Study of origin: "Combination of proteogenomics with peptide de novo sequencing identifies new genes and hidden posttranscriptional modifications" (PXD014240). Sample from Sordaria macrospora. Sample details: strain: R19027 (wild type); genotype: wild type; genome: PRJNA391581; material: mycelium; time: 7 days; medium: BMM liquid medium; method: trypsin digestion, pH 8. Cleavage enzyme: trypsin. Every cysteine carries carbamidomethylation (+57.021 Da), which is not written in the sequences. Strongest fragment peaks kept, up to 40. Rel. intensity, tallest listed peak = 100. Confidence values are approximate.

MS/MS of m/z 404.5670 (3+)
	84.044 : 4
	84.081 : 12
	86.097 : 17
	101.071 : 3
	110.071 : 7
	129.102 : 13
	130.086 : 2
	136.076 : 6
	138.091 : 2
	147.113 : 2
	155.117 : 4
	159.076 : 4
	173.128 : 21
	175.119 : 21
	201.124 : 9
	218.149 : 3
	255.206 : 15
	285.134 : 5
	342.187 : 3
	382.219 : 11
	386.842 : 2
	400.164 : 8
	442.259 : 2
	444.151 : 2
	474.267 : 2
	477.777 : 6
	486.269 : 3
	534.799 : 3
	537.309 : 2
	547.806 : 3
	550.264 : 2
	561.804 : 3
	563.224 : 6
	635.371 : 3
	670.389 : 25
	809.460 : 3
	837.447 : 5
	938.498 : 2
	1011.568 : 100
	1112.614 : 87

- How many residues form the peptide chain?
  A total of 12 residues.

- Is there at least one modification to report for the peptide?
  No, there is none to report.

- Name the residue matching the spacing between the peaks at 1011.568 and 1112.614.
  The step is 101.046; threonine (T) has residue mass 101.048 and matches it.

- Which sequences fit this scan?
  VTGAGRPVGLER
Confidence: 0.99

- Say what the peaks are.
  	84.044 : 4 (E-H2O immonium)
	84.081 : 12 (unassigned)
	86.097 : 17 (L/I immonium)
	101.071 : 3 (unassigned)
	110.071 : 7 (unassigned)
	129.102 : 13 (unassigned)
	130.086 : 2 (unassigned)
	136.076 : 6 (unassigned)
	138.091 : 2 (unassigned)
	147.113 : 2 (unassigned)
	155.117 : 4 (unassigned)
	159.076 : 4 (internal TG)
	173.128 : 21 (a2)
	175.119 : 21 (y1)
	201.124 : 9 (b2)
	218.149 : 3 (unassigned)
	255.206 : 15 (unassigned)
	285.134 : 5 (unassigned)
	342.187 : 3 (internal GAGR)
	382.219 : 11 (internal AGRP)
	386.842 : 2 (unassigned)
	400.164 : 8 (unassigned)
	442.259 : 2 (y8++)
	444.151 : 2 (unassigned)
	474.267 : 2 (y4)
	477.777 : 6 (y9++)
	486.269 : 3 (unassigned)
	534.799 : 3 (unassigned)
	537.309 : 2 (unassigned)
	547.806 : 3 (y11-H2O++)
	550.264 : 2 (unassigned)
	561.804 : 3 (unassigned)
	563.224 : 6 (unassigned)
	635.371 : 3 (unassigned)
	670.389 : 25 (y6)
	809.460 : 3 (y7-NH3)
	837.447 : 5 (unassigned)
	938.498 : 2 (unassigned)
	1011.568 : 100 (y10)
	1112.614 : 87 (y11)

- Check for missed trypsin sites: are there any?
  No missed sites.

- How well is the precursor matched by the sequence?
  The theoretical value, m/z 404.5667, yields a relative error of +0.8 ppm.

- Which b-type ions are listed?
  b2.